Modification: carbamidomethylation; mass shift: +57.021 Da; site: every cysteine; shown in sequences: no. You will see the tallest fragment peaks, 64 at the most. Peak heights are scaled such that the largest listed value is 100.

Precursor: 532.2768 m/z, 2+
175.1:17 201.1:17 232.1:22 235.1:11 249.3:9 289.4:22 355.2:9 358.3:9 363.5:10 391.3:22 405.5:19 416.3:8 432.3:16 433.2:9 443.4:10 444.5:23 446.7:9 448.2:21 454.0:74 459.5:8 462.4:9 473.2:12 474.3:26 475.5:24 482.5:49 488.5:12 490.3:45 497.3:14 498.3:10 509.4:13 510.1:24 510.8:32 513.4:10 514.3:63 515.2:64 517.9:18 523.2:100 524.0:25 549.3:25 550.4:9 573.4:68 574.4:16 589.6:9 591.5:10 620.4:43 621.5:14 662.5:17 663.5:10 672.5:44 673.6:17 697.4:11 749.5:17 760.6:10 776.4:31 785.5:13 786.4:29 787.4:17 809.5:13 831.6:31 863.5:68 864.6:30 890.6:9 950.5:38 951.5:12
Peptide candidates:
#1 ISNEATGMIK (99%)
Modified residues: none | Chemical formula: C44H78N12O16S | Calculated monoisotopic mass: 1062.5379 Da | Precursor mass error: +1.0 ppm | Explained intensity: 36% | Cleavages seen: 7 of 9 | Source protein: Dihydrolipoyl dehydrogenase (lpdA, Q1D4M9) | Protein positions: 388-397 | Species: Myxococcus xanthus | Peptide ends: one end was not made by the enzyme
Ions assigned:
p-H2O++	523.2
y8	863.5
b5	515.2
y6	620.4
y9	950.5
y8 M+1	864.6
b8-H2O	786.4
y5	549.3
y3	391.3
y4	448.2
y7	749.5
b2	201.1
y8++	432.3
y6 M+1	621.5
b5-H2O	497.3
y9 M+1	951.5
y5 M+1	550.4
a4	416.3

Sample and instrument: Species of origin: Myxococcus xanthus DK 1622. Sample conditions: strain: DK1622; material: colony cells from interaction zone; medium: CTT agar (1.5%); pairing: wild type with wild type (non-boundary); genotype: wild type. Proteins were digested with trypsin. Spectra from LTQ Orbitrap Velos, fragmentation method CID. Fragment tolerance: 0.5 m/z.